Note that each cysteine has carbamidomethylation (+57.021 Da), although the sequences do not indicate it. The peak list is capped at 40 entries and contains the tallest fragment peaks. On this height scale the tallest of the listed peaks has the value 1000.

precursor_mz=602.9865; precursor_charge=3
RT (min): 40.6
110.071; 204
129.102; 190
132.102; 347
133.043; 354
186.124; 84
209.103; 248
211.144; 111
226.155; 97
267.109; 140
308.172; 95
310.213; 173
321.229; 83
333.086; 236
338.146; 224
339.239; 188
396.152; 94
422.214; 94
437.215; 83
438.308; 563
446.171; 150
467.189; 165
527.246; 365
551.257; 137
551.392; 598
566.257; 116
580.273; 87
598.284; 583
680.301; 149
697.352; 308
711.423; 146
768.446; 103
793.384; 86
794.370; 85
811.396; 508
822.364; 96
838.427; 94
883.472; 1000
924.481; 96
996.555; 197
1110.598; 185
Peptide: KPLVLCGDLNVAHEEI
Reliability: very strong, 99%
Close rivals: none
Mods: only the fixed ones; Molecular formula: C79H131N21O25S; Calculated mass: 1805.9346 Da; Precursor error: +1.7 ppm; Species: Homo sapiens; Order not shown by the fragments: K1-P2, H13-E15
Fragment assignments: 110.07 imm(H) | 132.10 y1 | 133.04 imm(C(cam)) | 209.10 internal AH | 211.14 b4-NH3^2 | 226.16 b2 | 267.11 internal HE | 308.17 internal VAH | 310.21 internal PLV | 321.23 b3-H2O | 333.09 internal CGD | 338.15 internal AHE | 339.24 b3 | 396.15 internal HEE | 422.21 internal NVAH | 437.22 internal VAHE | 438.31 b4 | 446.17 internal LCGD | 467.19 internal AHEE | 527.25 y4 | 551.39 b5 | 580.27 y5-H2O | 598.28 y5 | 697.35 y6 | 711.42 b6 | 768.45 b7 | 793.38 y7-H2O | 794.37 y7-NH3 | 811.40 y7 | 838.43 b15^2 | 883.47 b8 | 924.48 y8 | 996.56 b9 | 1110.60 b10

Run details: The biological source of the sample is Homo sapiens. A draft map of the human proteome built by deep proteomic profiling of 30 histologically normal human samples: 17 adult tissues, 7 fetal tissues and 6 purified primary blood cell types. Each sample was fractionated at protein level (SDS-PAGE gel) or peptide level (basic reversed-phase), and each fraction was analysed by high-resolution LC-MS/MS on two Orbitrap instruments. Conditions of this sample: clinical group: histologically normal; time: adult; material: CD4+ T cells; extract: basic reversed-phase peptide fractionation; method: basic reversed-phase fractionation, LTQ Orbitrap Velos; fraction: 07. Fragmentation type: HCD.